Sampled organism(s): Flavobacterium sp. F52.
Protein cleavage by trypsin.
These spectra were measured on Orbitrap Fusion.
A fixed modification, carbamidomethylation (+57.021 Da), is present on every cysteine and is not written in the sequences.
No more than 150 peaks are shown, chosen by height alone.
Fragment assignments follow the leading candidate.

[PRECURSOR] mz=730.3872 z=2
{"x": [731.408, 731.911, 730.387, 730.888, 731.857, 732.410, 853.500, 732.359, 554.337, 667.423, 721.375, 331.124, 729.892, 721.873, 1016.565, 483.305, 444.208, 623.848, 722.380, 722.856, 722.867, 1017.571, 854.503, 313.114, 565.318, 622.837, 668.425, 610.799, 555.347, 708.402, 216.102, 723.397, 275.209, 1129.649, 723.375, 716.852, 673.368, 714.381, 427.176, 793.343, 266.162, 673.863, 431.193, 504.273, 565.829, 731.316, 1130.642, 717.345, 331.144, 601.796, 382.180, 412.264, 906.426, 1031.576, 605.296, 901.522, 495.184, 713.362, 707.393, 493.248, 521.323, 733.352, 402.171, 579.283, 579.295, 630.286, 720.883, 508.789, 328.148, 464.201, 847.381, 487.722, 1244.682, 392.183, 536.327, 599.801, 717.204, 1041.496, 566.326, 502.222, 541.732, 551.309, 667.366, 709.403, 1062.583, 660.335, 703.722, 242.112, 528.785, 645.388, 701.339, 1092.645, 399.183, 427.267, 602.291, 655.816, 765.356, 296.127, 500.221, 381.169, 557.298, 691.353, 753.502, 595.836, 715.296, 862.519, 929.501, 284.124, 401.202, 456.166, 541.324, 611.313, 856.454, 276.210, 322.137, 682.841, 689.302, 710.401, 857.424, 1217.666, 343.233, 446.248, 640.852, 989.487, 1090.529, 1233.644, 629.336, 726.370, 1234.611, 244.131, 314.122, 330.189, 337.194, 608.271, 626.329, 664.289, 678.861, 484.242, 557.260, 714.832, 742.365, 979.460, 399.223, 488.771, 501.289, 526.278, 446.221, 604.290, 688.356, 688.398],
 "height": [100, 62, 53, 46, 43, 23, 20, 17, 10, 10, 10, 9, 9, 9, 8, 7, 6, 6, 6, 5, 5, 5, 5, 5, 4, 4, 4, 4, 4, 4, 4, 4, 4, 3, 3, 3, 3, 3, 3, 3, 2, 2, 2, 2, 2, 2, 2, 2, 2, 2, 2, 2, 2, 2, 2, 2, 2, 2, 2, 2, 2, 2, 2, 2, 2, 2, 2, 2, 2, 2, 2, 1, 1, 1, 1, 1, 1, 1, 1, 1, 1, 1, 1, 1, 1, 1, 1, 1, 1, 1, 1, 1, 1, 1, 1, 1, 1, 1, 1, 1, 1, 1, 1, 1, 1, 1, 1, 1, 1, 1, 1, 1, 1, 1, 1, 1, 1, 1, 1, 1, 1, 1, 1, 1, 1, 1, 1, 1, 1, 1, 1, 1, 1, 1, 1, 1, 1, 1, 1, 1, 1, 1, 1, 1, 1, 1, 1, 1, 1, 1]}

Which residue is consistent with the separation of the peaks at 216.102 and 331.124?
The gap is 115.022, which matches aspartate (D), residue mass 115.027.

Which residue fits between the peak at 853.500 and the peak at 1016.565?
Measured gap 163.065 versus residue mass 163.063: a match to tyrosine (Y).

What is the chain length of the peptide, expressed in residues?
Its length is 12 residues.

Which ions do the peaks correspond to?
275.209 [y2 +KK] | 412.264 [y3 +H] | 483.305 [y4 +A] | 554.337 [y5 +A] | 667.423 [y6 +L] | 853.500 [y7 +W] | 1016.565 [y8 +Y] | 508.789 [y8^2] | 1129.649 [y9 +L] | 565.318 [y9^2] | 1244.682 [y10 +D] | 622.837 [y10^2] | 673.368 [y11^2 +T] | 216.102 [b2 +NT] | 331.124 [b3 +D] | 444.208 [b4 +L] | 793.343 [b6 +YW] | 906.426 [b7 +L] | 313.114 [b3-H2O] | 427.176 [b4-NH3] | 765.356 [a6] | 721.375 [parent-H2O^2] | 730.387 [parent^2] | 266.162 [internal-HK] | 392.183 [internal-DLY] | 276.210 [y2 13C] | 668.425 [y6 13C] | 673.863 [y11^2 13C] | 721.873 [parent-H2O^2 13C] | 722.380 [parent-H2O^2 13C2] | 730.888 [parent^2 13C] | 854.503 [y7 13C] | 1017.571 [y8 13C]

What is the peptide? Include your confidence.
  NTDLYWLAAHKK	secure, 99%

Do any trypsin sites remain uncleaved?
The number of missed sites is 1: after K11.

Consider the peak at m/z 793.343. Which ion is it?
At m/z 793.343 the ion is b6, which denotes the first 6 residues (NTDLYW), charge 1+.

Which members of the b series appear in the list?
b2, b3, b4, b6 and b7.